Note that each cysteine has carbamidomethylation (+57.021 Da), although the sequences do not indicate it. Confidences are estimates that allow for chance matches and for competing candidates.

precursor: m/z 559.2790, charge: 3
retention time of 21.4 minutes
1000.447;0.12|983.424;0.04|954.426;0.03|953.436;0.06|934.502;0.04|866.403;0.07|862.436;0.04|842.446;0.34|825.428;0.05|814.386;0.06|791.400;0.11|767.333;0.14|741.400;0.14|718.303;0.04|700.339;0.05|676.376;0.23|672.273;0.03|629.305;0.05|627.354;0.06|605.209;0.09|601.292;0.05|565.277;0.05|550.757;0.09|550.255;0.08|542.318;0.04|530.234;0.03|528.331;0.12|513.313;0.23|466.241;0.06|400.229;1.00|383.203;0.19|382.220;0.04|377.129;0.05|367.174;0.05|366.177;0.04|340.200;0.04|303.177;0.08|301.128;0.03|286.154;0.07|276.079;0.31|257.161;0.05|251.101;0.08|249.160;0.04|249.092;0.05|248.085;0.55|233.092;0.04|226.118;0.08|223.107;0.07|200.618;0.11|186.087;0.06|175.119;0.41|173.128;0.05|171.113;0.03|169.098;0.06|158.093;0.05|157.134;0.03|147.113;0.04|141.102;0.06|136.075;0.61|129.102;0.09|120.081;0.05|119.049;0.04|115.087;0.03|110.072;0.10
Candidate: VTQHYANADYLPQR - firm, 99%
PTMs: none
Monoisotopic mass: 1674.8114 Da
Bond coverage: 10 of 13
Order taken from the database: V1-H4
Ions assigned: 175.12 -> y1 | 303.18 -> y2 | 400.23 -> y3 | 200.62 -> y3^2 | 513.31 -> y4 | 257.16 -> y4^2 | 676.38 -> y5 | 791.40 -> y6 | 862.44 -> y7 | 466.24 -> b4 | 629.31 -> b5 | 700.34 -> b6 | 814.39 -> b7 | 1000.45 -> b9 | 158.09 -> y1-NH3 | 286.15 -> y2-NH3 | 382.22 -> y3-H2O | 383.20 -> y3-NH3 | 983.42 -> b9-NH3 | 173.13 -> a2 | 186.09 -> AN internal | 226.12 -> PQ internal | 301.13 -> HY internal | 367.17 -> TQH internal | 530.23 -> TQHY internal | 110.07 -> H immonium | 136.08 -> Y immonium

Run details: The protease used was trypsin. Instrument: Q Exactive, HCD.